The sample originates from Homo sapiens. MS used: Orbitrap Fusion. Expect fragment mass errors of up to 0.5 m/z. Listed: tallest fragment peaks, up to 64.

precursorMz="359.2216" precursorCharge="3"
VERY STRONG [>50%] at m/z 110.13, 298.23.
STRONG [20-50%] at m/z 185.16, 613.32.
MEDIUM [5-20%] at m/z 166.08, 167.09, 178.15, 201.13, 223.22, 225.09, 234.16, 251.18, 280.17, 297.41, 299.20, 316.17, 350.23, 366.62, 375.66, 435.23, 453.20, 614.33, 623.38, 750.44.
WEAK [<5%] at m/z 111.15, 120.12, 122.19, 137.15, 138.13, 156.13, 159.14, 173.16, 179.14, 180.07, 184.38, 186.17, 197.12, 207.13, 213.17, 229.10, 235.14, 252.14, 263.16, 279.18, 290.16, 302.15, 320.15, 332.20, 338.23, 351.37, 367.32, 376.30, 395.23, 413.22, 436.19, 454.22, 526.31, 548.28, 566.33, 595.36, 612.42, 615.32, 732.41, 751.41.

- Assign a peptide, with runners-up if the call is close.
  1) IVLHSLDLR[Label:13C(6)15N(4)] (prob. 0.99)

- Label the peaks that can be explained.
  185.16: y1
298.23: y2
413.22: y3
526.31: y4
613.32: y5
750.44: y6
375.66: y6 2+
251.18: y6 3+
213.17: b2
280.17: y2-H2O
395.23: y3-H2O
366.62: y6-H2O 2+
110.13: immonium H
614.33: y5 M+1
751.41: y6 M+1

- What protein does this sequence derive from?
  tRNA (guanine(26)-N(2))-dimethyltransferase (TRMT1, Q9NXH9), residues 294 to 302.